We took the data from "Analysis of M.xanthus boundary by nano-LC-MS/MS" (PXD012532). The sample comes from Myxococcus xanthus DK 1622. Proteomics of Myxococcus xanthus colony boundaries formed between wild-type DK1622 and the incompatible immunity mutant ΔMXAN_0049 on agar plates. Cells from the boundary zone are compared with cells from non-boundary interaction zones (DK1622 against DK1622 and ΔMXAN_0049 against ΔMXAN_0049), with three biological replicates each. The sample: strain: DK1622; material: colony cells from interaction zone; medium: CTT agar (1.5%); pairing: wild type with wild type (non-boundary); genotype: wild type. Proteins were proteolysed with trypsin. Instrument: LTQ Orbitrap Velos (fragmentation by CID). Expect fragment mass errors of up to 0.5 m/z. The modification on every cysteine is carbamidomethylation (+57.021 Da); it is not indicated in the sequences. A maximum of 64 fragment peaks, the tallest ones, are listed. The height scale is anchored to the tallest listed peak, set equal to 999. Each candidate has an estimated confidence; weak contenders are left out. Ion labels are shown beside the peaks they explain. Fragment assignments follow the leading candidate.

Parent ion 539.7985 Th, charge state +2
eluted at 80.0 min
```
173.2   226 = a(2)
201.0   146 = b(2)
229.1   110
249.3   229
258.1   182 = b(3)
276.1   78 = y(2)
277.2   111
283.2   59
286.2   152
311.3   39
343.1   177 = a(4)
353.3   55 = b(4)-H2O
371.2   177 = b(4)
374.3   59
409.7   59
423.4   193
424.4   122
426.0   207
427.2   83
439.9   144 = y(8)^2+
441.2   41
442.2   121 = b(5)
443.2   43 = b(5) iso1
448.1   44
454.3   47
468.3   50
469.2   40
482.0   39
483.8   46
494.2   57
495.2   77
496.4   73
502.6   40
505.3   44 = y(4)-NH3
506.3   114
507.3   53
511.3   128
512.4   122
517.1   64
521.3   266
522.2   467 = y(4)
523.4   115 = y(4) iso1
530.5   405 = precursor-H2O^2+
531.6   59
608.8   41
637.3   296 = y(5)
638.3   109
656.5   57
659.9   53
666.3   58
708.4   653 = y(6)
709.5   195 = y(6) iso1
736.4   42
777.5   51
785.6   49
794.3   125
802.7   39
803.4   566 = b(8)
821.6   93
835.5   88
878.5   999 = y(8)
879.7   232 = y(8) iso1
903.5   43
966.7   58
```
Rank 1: SIGLADVFTR (confidence 0.99)
Intensity explained: 59%
Protein match: Branched chain amino acid ABC transporter, periplasmic amino acid-binding protein (MXAN_6665, Q1CXU1)
Protein positions: 202-211
Order not fixed by the main ion series: S1-I2, V7-F8, T9-R10